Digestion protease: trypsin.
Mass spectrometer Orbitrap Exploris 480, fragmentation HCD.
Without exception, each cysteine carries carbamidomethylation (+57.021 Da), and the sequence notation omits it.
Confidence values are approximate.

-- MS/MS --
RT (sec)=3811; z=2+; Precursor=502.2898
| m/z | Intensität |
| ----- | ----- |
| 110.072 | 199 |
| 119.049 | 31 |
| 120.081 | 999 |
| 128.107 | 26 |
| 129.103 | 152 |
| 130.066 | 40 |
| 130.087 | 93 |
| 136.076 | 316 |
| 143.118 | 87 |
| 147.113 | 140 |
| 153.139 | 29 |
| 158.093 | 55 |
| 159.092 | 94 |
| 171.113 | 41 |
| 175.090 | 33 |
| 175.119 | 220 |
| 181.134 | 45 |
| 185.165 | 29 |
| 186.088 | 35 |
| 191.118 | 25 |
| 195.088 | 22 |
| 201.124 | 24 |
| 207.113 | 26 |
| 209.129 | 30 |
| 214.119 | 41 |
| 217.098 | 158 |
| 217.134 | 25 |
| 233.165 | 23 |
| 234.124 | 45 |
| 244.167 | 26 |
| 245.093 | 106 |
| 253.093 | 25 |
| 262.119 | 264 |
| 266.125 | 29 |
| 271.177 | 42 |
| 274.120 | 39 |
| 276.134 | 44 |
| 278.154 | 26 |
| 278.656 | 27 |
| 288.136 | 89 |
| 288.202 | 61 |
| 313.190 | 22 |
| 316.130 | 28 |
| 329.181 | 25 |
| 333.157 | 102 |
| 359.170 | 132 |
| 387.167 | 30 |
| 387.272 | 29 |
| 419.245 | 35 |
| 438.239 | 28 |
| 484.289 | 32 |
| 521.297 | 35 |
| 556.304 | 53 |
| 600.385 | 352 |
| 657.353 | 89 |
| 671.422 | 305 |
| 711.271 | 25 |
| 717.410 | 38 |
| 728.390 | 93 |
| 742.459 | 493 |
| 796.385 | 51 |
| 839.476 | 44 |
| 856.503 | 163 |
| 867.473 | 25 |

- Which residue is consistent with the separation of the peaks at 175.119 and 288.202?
  Between the peaks lies a gap of 113.083, matching leucine or isoleucine (L/I), for which the residue mass is 113.084.

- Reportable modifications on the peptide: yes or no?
  No modification to report.

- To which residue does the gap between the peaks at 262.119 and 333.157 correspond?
  Observed 71.038, residue mass 71.037, matched to alanine (A).

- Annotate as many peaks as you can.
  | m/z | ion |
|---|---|
| 120.081 | Imm-F |
| 143.118 | int AV-28 |
| 158.093 | y1-17 |
| 171.113 | int AV |
| 175.119 | y1 |
| 186.088 | int NA |
| 214.119 | int VN |
| 234.124 | a2 |
| 245.093 | b2-17 |
| 262.119 | b2 |
| 271.177 | y2-17 |
| 288.202 | y2 |
| 313.190 | int VNV |
| 316.130 | b3-17 |
| 333.157 | b3 |
| 387.167 | b4-17 |
| 387.272 | y3 |
| 484.289 | y4-17 |
| 600.385 | y5 |
| 671.422 | y6 |
| 742.459 | y7 |
| 839.476 | y8-17 |
| 856.503 | y8 |

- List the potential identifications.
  {"FNAAVNVIR": 0.99}